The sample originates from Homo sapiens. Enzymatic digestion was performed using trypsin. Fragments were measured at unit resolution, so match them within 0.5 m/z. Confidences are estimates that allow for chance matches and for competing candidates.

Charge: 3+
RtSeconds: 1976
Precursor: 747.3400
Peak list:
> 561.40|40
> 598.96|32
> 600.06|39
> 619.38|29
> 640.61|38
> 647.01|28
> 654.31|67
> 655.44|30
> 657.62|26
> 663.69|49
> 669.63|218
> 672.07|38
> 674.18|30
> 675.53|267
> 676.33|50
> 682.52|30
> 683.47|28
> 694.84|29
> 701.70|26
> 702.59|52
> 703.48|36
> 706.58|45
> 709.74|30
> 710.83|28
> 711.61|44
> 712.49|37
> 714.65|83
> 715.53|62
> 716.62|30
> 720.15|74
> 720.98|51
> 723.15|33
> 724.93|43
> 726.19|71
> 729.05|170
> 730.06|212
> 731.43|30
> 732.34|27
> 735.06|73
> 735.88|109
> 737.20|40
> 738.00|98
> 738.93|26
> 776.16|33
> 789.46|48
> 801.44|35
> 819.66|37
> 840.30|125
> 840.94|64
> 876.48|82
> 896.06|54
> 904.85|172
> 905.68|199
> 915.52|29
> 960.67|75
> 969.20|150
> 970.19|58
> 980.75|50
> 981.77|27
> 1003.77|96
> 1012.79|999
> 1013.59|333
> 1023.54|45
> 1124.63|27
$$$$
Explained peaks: 675.53: y(17)^3+ | 801.44: y(7) | 840.30: y(14)^2+ | 904.85: y(15)^2+ | 915.52: y(8) | 969.20: y(16)^2+ | 1003.77: b(17)^2+ or y(17)-H2O^2+ | 1012.79: y(17)^2+
Peptide: SESQEEM[Oxidation]LQ[Deamidated]VFNVETHTSK
Posterior probability: 80%
Close rivals: SESQEEM[Oxidation]LQVFN[Deamidated]VETHTSK (confidence 10%); SESQ[Deamidated]EEM[Oxidation]LQVFNVETHTSK (confidence 5%)
The fragments leave the site open.
Taxon: Homo sapiens